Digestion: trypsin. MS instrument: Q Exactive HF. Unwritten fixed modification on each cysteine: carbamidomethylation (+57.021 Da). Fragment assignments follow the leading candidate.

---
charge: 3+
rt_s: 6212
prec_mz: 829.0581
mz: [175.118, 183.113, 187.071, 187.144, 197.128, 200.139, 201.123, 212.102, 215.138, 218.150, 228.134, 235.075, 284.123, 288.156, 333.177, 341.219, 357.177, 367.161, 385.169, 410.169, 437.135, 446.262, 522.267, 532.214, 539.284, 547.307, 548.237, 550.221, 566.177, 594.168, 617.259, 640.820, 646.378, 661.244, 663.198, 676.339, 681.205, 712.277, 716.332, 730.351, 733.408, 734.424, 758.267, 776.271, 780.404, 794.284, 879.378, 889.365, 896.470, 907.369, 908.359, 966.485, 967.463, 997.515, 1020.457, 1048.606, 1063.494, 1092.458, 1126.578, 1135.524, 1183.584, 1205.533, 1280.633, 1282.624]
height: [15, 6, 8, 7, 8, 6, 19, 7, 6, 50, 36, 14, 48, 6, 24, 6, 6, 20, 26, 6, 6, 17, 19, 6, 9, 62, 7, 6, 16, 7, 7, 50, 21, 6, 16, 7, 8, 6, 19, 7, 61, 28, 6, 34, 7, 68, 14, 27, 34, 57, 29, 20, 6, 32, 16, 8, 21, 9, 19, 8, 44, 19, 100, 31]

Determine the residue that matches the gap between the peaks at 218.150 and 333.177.
Gap: 115.027 | Match: aspartate (D) | Residue mass: 115.027

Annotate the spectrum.
218.150 [y2 +AK], 333.177 [y3 +D], 446.262 [y4 +L], 547.307 [y5 +T], 646.378 [y6 +V], 733.408 [y7 +S], 896.470 [y8 +Y], 997.515 [y9 +T], 1183.584 [y11 +GE], 1280.633 [y12 +P], 640.820 [y12++], 676.339 [y13++ +A], 201.123 [b2 +IS], 550.221 [b5 +M(+15.99)SD], 794.284 [b7 +ED], 907.369 [b8 +L], 1020.457 [b9 +L], 1205.533 [b11 +NA], 200.139 [y2-H2O], 183.113 [b2-H2O], 661.244 [b6-H2O], 776.271 [b7-H2O], 889.365 [b8-H2O], 879.378 [a8], 187.071 [internal GE], 187.144 [internal TL-CO], 197.128 [internal TL-H2O], 215.138 [internal TL], 228.134 [internal LN], 235.075 [internal SM(+15.99)], 284.123 [internal PGE], 288.156 [internal SVT], 341.219 [internal LLN], 385.169 [internal PGET], 437.135 [internal SM(+15.99)SD], 548.237 [internal PGETY]

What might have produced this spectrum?
#1 ISM(+15.99)SDEDLLNAPGETYSVTLDAK 99%

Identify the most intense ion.
m/z 1280.633 = y12; the last 12 residues (PGETYSVTLDAK), charge 1+.